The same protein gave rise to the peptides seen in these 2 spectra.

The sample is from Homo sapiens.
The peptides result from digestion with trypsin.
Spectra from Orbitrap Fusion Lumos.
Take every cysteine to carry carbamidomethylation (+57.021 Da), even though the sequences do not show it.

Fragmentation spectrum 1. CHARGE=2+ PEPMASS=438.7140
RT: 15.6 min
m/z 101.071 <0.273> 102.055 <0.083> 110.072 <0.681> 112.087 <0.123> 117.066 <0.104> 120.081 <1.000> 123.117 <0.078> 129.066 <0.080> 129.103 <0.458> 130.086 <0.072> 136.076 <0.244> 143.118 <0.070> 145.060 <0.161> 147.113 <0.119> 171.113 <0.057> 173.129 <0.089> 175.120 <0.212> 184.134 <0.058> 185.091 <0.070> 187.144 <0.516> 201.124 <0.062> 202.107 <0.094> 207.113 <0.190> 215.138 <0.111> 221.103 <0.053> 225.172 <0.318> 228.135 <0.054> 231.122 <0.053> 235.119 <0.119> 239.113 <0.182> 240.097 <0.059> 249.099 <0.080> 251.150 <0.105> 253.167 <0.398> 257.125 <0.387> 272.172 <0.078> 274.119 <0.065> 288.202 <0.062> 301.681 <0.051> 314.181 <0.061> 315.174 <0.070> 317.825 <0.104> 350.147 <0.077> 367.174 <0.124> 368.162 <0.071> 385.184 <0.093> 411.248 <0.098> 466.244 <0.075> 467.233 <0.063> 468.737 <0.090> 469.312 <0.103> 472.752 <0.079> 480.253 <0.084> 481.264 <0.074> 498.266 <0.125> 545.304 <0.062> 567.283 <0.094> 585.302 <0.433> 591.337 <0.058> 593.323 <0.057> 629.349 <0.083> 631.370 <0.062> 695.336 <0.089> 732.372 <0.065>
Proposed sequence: GSFSIQHT
Assignment confidence: 0.99
Peak assignments:
imm(Q)	101.071
y1-H2O	102.055
imm(H)	110.072
a2	117.066
imm(F)	120.081
b2	145.060
y2-H2O	239.113
y2	257.125
b3-H2O	274.119
y3-H2O	367.174
y3-NH3	368.162
y3	385.184
int(SIQH)	466.244
y4-H2O	480.253
y4	498.266
y5-H2O	567.283
y5	585.302
y6	732.372

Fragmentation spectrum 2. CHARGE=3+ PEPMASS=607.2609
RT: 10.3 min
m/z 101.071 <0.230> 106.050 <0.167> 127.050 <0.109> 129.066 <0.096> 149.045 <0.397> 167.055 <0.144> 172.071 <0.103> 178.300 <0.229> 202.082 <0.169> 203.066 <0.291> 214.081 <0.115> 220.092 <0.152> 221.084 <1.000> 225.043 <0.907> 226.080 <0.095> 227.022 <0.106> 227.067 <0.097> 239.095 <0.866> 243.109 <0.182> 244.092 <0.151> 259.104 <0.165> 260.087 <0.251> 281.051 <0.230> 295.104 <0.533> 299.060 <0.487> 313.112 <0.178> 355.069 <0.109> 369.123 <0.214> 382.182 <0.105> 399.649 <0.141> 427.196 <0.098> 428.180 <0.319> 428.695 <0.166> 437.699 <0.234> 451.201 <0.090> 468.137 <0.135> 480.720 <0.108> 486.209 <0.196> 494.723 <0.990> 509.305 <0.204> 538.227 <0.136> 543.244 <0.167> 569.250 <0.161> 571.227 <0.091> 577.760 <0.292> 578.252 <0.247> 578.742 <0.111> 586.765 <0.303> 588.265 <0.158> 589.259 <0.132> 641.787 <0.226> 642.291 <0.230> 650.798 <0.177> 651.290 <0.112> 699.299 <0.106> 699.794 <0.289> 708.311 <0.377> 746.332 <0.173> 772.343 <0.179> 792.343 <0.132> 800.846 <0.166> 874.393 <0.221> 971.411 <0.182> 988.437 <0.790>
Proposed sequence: GGQAHHGTQNPSQDQGNS
Assignment confidence: 0.99
Peak assignments:
imm(Q)	101.071
y1	106.050
int(GN)	172.071
y2-H2O	202.082
y2-NH3	203.066
y2	220.092
b3-NH3	226.080
b3	243.109
int(QD)	244.092
y3-H2O	259.104
y3-NH3	260.087
int(QNPS)	427.196
int(PSQD)	428.180
b9-H2O++	428.695
b9++	437.699
b5	451.201
b10-NH3++	486.209
b10++	494.723
b11++	543.244
y16+++	569.250
b12-H2O++	577.760
b12-NH3++	578.252
b12++	586.765
b6	588.265
b13-H2O++	641.787
b13-NH3++	642.291
b13++	650.798
b14-H2O++	699.299
b14-NH3++	699.794
b14++	708.311
b8	746.332
b15++	772.343
b16-NH3++	792.343
b16++	800.846
b9	874.393
b10-NH3	971.411
b10	988.437

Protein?
Semenogelin-2 (SEMG2, Q02383).

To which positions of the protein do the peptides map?
GSFSIQHT (61-68), GGQAHHGTQNPSQDQGNS (132-149).

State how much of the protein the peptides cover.
covered=26; length=582 residues; coverage=4%